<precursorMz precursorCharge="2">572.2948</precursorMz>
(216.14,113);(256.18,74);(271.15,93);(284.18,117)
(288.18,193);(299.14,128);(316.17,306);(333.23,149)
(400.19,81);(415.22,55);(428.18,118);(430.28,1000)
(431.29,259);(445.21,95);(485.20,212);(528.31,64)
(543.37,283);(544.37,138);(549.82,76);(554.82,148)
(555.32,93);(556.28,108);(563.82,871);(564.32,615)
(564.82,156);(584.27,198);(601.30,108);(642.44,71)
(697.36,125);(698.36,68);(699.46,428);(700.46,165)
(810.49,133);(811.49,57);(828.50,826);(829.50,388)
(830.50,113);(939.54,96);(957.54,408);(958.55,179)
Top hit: WEEGVLPWK
Confidence in the match: almost certain, 99%
Next best: none
Modifications: none | Molecular formula: C56H78N12O14 | Calculated monoisotopic mass: 1142.5760 Da | Precursor mass error: -0.9 ppm | Cleavages seen: 7 of 8 | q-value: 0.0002
Labelled peaks:
(216.14,113) [unknown];(256.18,74) [unknown];(271.15,93) [unknown];(284.18,117) [unknown]
(288.18,193) [a2];(299.14,128) [b2-NH3];(316.17,306) [b2];(333.23,149) [y2]
(400.19,81) [unknown];(415.22,55) [y7++];(428.18,118) [b3-NH3];(430.28,1000) [y3]
(431.29,259) [y3 13C];(445.21,95) [b3];(485.20,212) [unknown];(528.31,64) [unknown]
(543.37,283) [y4];(544.37,138) [unknown];(549.82,76) [unknown];(554.82,148) [unknown]
(555.32,93) [unknown];(556.28,108) [unknown];(563.82,871) [unknown];(564.32,615) [unknown]
(564.82,156) [unknown];(584.27,198) [unknown];(601.30,108) [b5];(642.44,71) [y5]
(697.36,125) [unknown];(698.36,68) [unknown];(699.46,428) [y6];(700.46,165) [y6 13C]
(810.49,133) [y7-H2O];(811.49,57) [unknown];(828.50,826) [y7];(829.50,388) [y7 13C]
(830.50,113) [unknown];(939.54,96) [y8-H2O];(957.54,408) [y8];(958.55,179) [y8 13C]

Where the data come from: Species of origin: Saccharomyces cerevisiae. The sample: strain: BY4741; material: isolated vacuoles; genotype: wild type; time: stationary phase. The enzyme used for digestion was trypsin. Fragments were measured at unit resolution, so match them within 0.5 m/z.